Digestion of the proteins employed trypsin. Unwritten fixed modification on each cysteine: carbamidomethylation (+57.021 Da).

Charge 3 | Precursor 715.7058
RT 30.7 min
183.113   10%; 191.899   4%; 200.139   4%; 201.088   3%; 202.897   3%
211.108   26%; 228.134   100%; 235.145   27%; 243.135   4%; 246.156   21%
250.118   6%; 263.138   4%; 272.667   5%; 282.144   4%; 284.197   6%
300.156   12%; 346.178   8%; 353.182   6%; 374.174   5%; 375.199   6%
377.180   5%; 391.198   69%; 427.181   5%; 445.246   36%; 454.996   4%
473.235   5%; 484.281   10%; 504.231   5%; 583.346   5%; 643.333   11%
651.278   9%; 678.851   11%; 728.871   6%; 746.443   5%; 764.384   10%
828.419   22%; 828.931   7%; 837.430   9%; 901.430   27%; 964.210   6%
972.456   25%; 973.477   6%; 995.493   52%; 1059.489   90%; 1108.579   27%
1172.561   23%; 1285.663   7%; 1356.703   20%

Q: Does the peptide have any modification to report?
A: Yes. Modification entry: oxidation on M15.

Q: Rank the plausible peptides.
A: LNYVEAVALISAHIM[+15.9949]EEAR (prob. 99%)

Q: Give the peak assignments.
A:
200.14: a2
201.09: EA internal
211.11: b2-17
228.13: b2
235.15: YV-28 internal
246.16: y2
263.14: YV internal
282.14: VEA-18 internal
284.20: VAL internal
300.16: VEA internal
374.17: b3-17
375.20: y3
377.18: NYV internal
391.20: b3
473.24: b4-17
643.33: y11^2+
651.28: y5
678.85: y12^2+
828.42: y15^2+
972.46: y8
995.49: y9-64
1059.49: y9
1108.58: y10-64
1285.66: y11
1356.70: y12

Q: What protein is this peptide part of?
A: Urease subunit alpha (ureA, P14916, Helicobacter pylori), residues 30 to 48.

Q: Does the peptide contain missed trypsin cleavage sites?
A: Missed sites: 0.

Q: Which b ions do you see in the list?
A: b2 and b3.

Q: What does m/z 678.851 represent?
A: m/z 678.851, ion y12^2+, the last 12 residues (ALISAHIMEEAR), charge 2+.